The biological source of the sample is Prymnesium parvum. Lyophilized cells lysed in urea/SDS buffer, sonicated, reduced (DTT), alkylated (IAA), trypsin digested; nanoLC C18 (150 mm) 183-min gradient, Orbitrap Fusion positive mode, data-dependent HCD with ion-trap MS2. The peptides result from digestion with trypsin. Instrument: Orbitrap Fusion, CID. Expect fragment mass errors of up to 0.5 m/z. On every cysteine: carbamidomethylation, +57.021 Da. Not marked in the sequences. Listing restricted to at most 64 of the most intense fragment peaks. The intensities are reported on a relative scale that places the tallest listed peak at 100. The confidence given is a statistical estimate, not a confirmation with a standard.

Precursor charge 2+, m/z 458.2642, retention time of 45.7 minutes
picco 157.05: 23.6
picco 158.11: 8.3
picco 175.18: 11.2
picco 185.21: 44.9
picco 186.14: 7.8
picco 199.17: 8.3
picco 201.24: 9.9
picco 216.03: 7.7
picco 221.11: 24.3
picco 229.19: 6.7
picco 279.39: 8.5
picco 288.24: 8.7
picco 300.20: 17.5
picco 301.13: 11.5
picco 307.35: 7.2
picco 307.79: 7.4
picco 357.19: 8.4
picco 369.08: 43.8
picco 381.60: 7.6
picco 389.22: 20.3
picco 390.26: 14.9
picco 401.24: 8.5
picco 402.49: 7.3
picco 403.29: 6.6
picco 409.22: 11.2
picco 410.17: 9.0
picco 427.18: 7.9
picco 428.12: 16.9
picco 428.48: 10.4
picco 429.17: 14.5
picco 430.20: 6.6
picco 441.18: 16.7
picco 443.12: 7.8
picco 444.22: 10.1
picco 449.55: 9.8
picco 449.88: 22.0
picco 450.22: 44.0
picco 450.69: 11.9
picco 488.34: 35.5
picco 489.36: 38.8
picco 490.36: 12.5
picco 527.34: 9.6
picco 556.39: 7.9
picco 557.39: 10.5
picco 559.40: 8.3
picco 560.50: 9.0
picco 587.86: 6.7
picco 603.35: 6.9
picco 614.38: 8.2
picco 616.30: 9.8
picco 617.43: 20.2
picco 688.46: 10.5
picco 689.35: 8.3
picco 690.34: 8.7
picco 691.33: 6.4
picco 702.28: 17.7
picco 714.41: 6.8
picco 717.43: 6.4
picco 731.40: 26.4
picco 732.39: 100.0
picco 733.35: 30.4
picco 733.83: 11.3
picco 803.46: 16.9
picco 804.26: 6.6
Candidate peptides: {"LADGAVTLR": "99%"}
Modifications: none; Theoretical neutral mass: 914.5185 Da; Mass error: -5.1 ppm; Bond coverage: 7 of 8; Protein's organism: Prymnesium parvum; Neutral mass: 914.514 Da; Order not fixed by the main ion series: L1-A2
Ion assignments:
picco 157.05: 23.6 <a(2) or y(1)-18>
picco 158.11: 8.3 <?>
picco 175.18: 11.2 <y(1)>
picco 185.21: 44.9 <b(2)>
picco 186.14: 7.8 <?>
picco 199.17: 8.3 <?>
picco 201.24: 9.9 <?>
picco 216.03: 7.7 <?>
picco 221.11: 24.3 <?>
picco 229.19: 6.7 <?>
picco 279.39: 8.5 <?>
picco 288.24: 8.7 <y(2)>
picco 300.20: 17.5 <b(3)>
picco 301.13: 11.5 <?>
picco 307.35: 7.2 <?>
picco 307.79: 7.4 <?>
picco 357.19: 8.4 <b(4)>
picco 369.08: 43.8 <?>
picco 381.60: 7.6 <?>
picco 389.22: 20.3 <y(3)>
picco 390.26: 14.9 <?>
picco 401.24: 8.5 <?>
picco 402.49: 7.3 <?>
picco 403.29: 6.6 <?>
picco 409.22: 11.2 <?>
picco 410.17: 9.0 <?>
picco 427.18: 7.9 <?>
picco 428.12: 16.9 <?>
picco 428.48: 10.4 <?>
picco 429.17: 14.5 <?>
picco 430.20: 6.6 <?>
picco 441.18: 16.7 <?>
picco 443.12: 7.8 <?>
picco 444.22: 10.1 <?>
picco 449.55: 9.8 <parent-18^2>
picco 449.88: 22.0 <?>
picco 450.22: 44.0 <parent-17^2>
picco 450.69: 11.9 <?>
picco 488.34: 35.5 <y(4)>
picco 489.36: 38.8 <?>
picco 490.36: 12.5 <?>
picco 527.34: 9.6 <b(6)>
picco 556.39: 7.9 <?>
picco 557.39: 10.5 <?>
picco 559.40: 8.3 <y(5)>
picco 560.50: 9.0 <?>
picco 587.86: 6.7 <?>
picco 603.35: 6.9 <?>
picco 614.38: 8.2 <?>
picco 616.30: 9.8 <y(6)>
picco 617.43: 20.2 <?>
picco 688.46: 10.5 <?>
picco 689.35: 8.3 <?>
picco 690.34: 8.7 <?>
picco 691.33: 6.4 <?>
picco 702.28: 17.7 <?>
picco 714.41: 6.8 <y(7)-17>
picco 717.43: 6.4 <?>
picco 731.40: 26.4 <y(7)>
picco 732.39: 100.0 <?>
picco 733.35: 30.4 <?>
picco 733.83: 11.3 <?>
picco 803.46: 16.9 <?>
picco 804.26: 6.6 <?>